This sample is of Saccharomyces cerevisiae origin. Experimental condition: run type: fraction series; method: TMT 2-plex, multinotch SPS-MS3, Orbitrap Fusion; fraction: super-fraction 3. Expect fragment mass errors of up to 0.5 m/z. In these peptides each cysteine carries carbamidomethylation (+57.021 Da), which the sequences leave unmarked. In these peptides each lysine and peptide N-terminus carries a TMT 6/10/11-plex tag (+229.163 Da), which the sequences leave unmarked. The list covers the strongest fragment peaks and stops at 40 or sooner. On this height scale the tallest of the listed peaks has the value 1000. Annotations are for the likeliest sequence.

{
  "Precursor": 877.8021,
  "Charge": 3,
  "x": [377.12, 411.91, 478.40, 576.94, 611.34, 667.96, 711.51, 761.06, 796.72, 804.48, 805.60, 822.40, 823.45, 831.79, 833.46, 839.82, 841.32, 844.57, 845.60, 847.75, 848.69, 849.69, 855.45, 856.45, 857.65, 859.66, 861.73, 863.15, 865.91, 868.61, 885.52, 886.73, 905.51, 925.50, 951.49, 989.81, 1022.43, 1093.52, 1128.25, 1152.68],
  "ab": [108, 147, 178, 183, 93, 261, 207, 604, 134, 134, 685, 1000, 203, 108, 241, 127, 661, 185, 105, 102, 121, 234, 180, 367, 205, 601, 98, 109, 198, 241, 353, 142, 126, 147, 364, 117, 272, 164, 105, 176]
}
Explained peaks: none
What it could be: no peptide assigned
Precursor neutral mass: 2630.384 Da